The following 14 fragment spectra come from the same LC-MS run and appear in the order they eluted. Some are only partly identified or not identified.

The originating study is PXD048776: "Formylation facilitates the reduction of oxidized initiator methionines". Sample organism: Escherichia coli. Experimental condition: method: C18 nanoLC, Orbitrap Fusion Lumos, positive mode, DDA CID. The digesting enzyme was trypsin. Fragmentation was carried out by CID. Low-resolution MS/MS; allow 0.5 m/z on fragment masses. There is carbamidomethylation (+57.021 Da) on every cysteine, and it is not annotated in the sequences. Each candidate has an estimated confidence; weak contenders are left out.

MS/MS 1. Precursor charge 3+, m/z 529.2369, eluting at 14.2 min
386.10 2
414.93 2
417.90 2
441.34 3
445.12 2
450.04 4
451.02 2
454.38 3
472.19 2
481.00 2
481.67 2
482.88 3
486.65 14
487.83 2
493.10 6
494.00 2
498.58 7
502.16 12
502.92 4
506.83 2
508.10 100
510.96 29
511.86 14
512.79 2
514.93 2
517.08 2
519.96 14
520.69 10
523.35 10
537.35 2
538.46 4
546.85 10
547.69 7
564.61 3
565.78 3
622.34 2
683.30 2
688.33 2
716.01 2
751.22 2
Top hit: RHAQEEM[Oxidation]THM[Oxidation]QR [0.90]
Modifications: oxidation on M7 and oxidation on M10 | Chemical formula: C61H100N24O22S2 | Stretches of unproven order: R1-Q4, E5-M7, T8-H9, M10-R12
Peak annotations: 450.04 y3, 493.10 b4, 494.00 b4 iso1, 523.35 precursor-H2O 3+, 546.85 y8 2+, 688.33 y5

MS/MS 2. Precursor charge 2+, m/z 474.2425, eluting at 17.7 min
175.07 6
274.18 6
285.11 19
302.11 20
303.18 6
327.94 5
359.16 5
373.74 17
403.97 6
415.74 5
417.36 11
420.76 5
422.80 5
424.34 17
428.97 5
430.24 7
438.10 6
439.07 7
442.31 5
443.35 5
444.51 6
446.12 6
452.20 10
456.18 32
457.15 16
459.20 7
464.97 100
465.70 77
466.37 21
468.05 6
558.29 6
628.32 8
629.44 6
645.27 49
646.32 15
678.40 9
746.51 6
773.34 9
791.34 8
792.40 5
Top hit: RWNQSTR [0.25]; else LDDLSTGAR [0.10]; else none of these [0.65]
Peak annotations (top candidate): 175.07 y1, 439.07 b3-H2O, 464.97 precursor-H2O 2+, 773.34 b6, 791.34 y6, 792.40 y6 iso1

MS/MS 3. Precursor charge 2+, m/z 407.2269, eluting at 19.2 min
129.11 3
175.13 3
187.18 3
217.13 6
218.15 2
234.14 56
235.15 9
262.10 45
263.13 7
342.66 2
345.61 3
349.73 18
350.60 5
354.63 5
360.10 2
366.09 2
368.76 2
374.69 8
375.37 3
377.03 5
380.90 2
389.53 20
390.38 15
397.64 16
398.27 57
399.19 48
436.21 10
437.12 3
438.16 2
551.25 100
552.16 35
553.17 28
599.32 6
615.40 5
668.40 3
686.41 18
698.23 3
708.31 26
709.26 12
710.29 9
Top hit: no reliable match

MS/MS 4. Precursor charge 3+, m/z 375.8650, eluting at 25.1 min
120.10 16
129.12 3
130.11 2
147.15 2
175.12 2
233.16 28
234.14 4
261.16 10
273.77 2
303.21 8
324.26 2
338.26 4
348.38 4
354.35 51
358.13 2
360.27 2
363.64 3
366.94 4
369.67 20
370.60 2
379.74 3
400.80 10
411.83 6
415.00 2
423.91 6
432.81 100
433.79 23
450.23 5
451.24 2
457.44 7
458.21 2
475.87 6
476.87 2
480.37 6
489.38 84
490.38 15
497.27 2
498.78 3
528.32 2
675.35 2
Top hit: FLREEM[Oxidation]GVK selected as M+1 [0.85]; else none of these [0.15]
Modifications: oxidation on M6 | Chemical formula: C49H81N13O15S | Stretches of unproven order: G7-V8
Peak annotations: 120.10 Imm-F, 129.12 y1-H2O, 147.15 y1, 233.16 a2, 261.16 b2, 303.21 y3, 338.26 b5 2+, 354.35 y6 2+, 369.67 precursor-H2O 3+, 411.83 b6 2+, 432.81 y7 2+, 450.23 y4, 451.24 y4 iso1, 489.38 y8 2+, 675.35 b5

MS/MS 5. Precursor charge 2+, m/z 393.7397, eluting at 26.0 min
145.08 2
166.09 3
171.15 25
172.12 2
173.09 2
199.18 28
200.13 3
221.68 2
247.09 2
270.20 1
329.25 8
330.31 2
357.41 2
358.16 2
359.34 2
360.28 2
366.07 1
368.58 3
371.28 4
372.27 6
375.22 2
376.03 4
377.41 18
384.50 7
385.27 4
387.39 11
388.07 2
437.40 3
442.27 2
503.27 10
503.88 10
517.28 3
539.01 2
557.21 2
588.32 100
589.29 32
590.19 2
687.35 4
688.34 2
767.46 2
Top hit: VVADAIAK [0.75]; else none of these [0.25]
Peak annotations: 171.15 a2, 199.18 b2, 270.20 b3, 517.28 y5, 588.32 y6, 589.29 y6 iso1, 687.35 y7, 688.34 y7 iso1

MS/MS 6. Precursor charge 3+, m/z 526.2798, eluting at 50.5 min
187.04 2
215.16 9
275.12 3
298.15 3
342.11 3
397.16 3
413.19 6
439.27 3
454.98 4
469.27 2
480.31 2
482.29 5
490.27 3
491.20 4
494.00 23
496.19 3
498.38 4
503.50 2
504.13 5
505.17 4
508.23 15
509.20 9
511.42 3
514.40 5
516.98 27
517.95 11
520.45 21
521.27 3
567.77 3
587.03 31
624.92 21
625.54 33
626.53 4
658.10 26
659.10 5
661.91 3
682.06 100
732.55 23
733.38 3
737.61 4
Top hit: no confident match

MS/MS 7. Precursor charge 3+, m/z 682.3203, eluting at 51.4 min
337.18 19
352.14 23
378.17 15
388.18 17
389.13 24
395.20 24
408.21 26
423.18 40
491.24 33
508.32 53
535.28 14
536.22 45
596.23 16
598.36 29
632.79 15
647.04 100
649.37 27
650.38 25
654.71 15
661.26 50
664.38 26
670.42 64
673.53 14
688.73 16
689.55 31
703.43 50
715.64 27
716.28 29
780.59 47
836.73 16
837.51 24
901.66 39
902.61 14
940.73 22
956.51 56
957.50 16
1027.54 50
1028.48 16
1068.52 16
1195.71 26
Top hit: unknown

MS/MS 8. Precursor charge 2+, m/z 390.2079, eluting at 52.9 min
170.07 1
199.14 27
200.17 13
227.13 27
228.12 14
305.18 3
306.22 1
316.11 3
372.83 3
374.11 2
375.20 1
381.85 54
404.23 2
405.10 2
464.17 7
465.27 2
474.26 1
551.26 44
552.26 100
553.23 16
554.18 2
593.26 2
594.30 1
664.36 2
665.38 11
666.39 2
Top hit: no confident match

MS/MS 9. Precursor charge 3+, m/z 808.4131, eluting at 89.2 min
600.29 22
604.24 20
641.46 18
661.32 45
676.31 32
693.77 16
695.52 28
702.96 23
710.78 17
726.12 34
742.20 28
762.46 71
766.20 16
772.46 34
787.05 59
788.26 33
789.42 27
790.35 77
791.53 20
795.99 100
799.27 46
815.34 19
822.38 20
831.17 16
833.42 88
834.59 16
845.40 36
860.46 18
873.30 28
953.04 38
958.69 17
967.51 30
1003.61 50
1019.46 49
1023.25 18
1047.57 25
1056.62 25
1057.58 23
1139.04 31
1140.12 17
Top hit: FKETDLVTIGNDAWATGNPVFK [0.90]
Modifications: none | Chemical formula: C111H167N27O34 | Stretches of unproven order: F1-L6, V7-I9, G10-A13, W14-A15, G17-N18, P19-K22
Peak annotations: 604.24 y5 or b5-NH3, 661.32 y6, 702.96 b13 2+, 762.46 y7, 787.05 b14-H2O 2+ or y15-H2O 2+, 795.99 y15 2+ or b14 2+, 815.34 b7-H2O or y8-H2O, 822.38 b15-H2O 2+, 833.42 y8 or b7, 845.40 y16 2+, 967.51 b18 2+, 1019.46 y9, 1047.57 b9, 1056.62 b20-H2O 2+, 1139.04 b21 2+ or y21 2+

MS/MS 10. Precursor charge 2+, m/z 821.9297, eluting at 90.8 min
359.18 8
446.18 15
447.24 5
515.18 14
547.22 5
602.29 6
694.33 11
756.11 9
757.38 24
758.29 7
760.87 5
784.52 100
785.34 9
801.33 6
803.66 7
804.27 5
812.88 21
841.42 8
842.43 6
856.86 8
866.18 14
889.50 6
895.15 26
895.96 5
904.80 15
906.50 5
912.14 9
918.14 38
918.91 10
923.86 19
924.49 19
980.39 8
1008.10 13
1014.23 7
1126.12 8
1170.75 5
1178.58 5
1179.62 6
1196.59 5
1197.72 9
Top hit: unassigned

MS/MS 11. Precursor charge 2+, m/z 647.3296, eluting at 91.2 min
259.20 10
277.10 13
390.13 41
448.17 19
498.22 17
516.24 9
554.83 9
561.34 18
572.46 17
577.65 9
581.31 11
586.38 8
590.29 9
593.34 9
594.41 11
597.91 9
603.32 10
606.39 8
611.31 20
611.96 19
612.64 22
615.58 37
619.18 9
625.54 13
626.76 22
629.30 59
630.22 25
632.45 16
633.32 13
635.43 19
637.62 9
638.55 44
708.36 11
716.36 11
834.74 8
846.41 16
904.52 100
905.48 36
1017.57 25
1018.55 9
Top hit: unassigned

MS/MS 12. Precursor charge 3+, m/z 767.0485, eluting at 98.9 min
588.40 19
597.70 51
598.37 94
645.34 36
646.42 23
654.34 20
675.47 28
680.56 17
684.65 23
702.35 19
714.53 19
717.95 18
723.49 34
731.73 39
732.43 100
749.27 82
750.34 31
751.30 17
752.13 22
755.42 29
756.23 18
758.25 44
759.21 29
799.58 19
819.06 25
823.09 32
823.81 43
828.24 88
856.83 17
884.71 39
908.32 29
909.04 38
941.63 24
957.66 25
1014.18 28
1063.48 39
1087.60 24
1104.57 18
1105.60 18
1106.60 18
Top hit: unidentified

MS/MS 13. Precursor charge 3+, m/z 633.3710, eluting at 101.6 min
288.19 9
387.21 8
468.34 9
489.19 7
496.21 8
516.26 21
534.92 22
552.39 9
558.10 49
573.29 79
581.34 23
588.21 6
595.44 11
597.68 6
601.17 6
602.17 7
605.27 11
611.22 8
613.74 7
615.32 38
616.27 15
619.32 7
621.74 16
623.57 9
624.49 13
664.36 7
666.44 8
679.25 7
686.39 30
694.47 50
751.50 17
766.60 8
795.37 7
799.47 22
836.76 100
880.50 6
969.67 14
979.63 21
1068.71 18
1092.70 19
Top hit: unidentified

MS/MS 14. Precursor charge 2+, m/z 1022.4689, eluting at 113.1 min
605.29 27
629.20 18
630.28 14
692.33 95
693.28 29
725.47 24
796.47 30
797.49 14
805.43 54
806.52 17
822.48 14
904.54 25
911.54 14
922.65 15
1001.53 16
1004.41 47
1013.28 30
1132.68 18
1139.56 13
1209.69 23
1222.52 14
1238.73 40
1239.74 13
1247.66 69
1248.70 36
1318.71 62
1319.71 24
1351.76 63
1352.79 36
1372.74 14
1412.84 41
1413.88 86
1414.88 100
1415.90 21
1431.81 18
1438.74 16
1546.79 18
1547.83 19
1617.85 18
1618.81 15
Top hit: [Gln->pyro-Glu]-QSWDATYNDASSFLNTLK [0.60]; else none of these [0.40]
Peak annotations: 605.29 y11 2+, 805.43 y7-NH3, 806.52 y7-NH3 iso1, 822.48 y7, 1013.28 precursor-H2O 2+, 1209.69 y11, 1222.52 b11, 1372.74 y12